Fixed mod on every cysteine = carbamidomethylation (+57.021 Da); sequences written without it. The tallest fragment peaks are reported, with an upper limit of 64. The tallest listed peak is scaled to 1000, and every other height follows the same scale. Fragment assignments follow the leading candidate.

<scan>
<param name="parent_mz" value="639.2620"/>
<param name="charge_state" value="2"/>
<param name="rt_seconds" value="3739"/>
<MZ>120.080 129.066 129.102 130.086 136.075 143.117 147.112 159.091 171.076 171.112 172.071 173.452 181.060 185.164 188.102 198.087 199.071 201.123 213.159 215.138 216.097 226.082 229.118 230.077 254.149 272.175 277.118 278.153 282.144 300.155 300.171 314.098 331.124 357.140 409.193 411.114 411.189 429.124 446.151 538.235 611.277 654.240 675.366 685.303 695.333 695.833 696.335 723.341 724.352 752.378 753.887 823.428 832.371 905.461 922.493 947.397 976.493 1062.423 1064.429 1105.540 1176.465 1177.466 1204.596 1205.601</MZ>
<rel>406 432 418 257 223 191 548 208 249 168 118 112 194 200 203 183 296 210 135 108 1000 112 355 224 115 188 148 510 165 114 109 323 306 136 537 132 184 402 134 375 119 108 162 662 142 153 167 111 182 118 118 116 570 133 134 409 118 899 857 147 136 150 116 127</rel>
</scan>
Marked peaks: 147.112 is y1 +K, 278.153 is y2 +M, 409.193 is y3 +M, 538.235 is y4 +E, 685.303 is y5 +F, 832.371 is y6 +F, 947.397 is y7 +D, 1062.423 is y8 +D, 1176.465 is y9 +N, 216.097 is b2 +TN, 331.124 is b3 +D, 446.151 is b4 +D, 129.102 is y1-H2O, 130.086 is y1-NH3, 198.087 is b2-H2O, 199.071 is b2-NH3, 314.098 is b3-NH3, 429.124 is b4-NH3, 188.102 is a2, 230.077 is internal ND, 277.118 is internal FE, 120.080 is imm(F), 1177.466 is y9 isotope
Match: TNDDFFEMMK (prob. 99%)
Modifications: none | Share of listed intensity explained: 56% | Backbone bonds with an ion: 9 of 9 | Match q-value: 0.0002 | Protein: Transcription termination factor Rho (rho, P0AG32) | Taxon: Escherichia coli | Neutral mass: 1276.509 Da | Order not shown by the fragments: none

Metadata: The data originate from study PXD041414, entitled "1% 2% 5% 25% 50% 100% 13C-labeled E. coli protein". Species of origin: Escherichia coli. The sample: material: cells; medium: M9 minimal medium with glucose; extract: TCA-acetone protein extract, FASP tryptic digest; treatment: 13C-glucose labelling; dose: 5% 13C atom abundance. Protease: trypsin. Note that the data were acquired on Orbitrap Fusion with HCD fragmentation.